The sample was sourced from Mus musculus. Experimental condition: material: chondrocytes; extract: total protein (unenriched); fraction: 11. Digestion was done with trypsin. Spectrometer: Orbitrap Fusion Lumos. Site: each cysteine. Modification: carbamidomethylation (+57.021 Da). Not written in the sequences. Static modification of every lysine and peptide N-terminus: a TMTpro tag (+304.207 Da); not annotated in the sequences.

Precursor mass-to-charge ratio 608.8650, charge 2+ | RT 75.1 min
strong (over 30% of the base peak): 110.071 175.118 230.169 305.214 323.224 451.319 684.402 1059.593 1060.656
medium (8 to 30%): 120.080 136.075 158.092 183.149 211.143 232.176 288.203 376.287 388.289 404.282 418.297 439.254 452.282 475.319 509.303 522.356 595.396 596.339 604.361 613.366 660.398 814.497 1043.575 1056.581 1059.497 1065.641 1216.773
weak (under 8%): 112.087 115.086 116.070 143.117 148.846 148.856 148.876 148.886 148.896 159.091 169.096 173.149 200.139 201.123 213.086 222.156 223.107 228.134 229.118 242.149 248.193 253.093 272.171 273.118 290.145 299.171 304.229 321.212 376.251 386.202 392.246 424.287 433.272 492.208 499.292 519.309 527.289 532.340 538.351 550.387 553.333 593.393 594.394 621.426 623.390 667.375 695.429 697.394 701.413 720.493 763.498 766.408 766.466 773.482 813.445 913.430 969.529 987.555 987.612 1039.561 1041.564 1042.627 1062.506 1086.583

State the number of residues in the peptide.
Its length is 8 residues.

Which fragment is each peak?
175.118: y1
305.214: cleaved tag
684.402: y6
604.361: b3
404.282: b1
158.092: y1-NH3
613.366: y5
376.287: a1
596.339: y5-NH3
439.254: PLLD internal
814.497: b5
386.202: y3-NH3
813.445: y7
273.118: y2-NH3
112.087: immonium R-NH3
290.145: y2
701.413: b4
667.375: y6-NH3

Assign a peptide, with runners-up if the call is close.
VEAPLLDR - confident